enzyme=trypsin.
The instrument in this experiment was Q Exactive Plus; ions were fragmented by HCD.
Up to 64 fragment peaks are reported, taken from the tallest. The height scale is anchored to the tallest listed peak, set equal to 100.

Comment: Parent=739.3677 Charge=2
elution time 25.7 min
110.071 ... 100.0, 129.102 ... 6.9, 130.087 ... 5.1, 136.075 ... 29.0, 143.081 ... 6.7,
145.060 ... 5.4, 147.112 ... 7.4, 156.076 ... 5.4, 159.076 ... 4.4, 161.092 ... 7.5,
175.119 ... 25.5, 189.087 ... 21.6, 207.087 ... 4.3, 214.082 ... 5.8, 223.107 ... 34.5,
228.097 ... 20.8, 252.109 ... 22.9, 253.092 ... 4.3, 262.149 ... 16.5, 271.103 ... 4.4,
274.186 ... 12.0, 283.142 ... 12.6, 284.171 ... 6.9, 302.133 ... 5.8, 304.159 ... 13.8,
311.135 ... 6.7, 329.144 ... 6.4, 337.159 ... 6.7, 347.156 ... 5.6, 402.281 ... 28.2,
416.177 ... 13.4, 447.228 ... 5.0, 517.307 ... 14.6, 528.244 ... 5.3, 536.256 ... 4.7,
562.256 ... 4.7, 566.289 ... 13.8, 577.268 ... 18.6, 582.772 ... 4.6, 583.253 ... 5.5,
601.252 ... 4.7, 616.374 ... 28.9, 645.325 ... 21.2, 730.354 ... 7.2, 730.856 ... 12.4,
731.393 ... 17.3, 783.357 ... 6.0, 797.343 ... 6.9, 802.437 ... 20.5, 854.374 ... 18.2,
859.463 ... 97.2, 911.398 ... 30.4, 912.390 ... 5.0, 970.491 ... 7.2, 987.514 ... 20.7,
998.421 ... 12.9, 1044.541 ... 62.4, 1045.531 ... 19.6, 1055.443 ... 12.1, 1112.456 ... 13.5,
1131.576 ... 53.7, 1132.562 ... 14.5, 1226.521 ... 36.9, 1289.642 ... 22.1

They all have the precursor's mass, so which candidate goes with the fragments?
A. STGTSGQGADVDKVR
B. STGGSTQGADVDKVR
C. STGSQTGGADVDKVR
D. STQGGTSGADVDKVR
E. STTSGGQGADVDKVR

A (STGTSGQGADVDKVR). Number of matched b and y ions: 15 for A, 12 for B, 12 for C, 11 for D and 13 for E.

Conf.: 99%
Fragment assignments: 145.06 [int. SG], 159.08 [int. TG], 161.09 [a2], 175.12 [y1], 189.09 [b2], 228.10 [b3-H2O], 274.19 [y2], 329.14 [b4-H2O], 347.16 [b4], 402.28 [y3], 416.18 [b5-H2O], 517.31 [y4], 566.29 [y11^2], 601.25 [b7-H2O], 616.37 [y5], 645.33 [y13^2], 730.35 [p-H2O^2], 730.86 [p-NH3^2], 802.44 [y7], 859.46 [y8], 970.49 [y9-NH3], 987.51 [y9], 1044.54 [y10], 1131.58 [y11], 1289.64 [y13]